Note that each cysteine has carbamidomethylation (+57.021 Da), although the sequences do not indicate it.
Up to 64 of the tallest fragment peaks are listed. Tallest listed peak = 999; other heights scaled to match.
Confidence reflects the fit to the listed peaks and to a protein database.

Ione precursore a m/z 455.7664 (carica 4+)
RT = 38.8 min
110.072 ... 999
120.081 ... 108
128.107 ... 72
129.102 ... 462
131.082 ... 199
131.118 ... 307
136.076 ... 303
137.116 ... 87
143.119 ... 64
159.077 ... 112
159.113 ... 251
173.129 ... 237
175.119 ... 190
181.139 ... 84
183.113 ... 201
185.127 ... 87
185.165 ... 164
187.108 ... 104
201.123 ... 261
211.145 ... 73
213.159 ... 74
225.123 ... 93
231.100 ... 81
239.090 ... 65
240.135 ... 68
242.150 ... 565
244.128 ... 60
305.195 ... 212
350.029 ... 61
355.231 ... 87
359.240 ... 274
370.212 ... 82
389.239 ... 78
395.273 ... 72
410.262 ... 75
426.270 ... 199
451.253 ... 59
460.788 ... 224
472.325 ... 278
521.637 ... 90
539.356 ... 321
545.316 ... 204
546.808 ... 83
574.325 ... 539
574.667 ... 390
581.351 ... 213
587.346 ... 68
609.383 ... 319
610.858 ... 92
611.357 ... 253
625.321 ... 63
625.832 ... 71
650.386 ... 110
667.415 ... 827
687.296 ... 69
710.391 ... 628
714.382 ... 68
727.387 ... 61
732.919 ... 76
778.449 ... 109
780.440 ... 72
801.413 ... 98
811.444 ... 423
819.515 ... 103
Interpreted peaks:
110.072 imm(H)
574.325 y16^3
609.383 y5
472.325 y4
359.240 y3
159.113 a2
460.788 y8^2
305.195 y5^2
545.316 y15^3
175.119 y1
187.108 b2
819.515 y7
610.858 y11^2
521.637 y14^3
546.808 y10^2
410.262 y7^2
240.135 b3-18
Assignment: VSAVDKKGDTPLHIAIR
Reliability: 99%
Could also be: none
Monoisotopic mass: 1819.0316 Da | Intensity explained: 33% | Backbone bonds with an ion: 11 of 16 | Protein's organism: Homo sapiens | Residues whose order the peaks leave open: V4-K6, G8-D9, P11-L12, A15-I16

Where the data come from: This sample is of Homo sapiens origin. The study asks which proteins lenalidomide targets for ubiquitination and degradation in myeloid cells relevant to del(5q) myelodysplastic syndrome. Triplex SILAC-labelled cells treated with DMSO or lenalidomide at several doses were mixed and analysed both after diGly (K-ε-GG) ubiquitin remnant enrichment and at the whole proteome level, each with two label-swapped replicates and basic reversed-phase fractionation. Experimental condition: extract: whole proteome; method: triplex SILAC (light/medium/heavy), basic reversed-phase fractionation, Q Exactive; silac mix: light DMSO, medium lenalidomide 1 uM, heavy lenalidomide 10 uM; fraction: 08. The proteins were cleaved with trypsin. Fragmentation = HCD.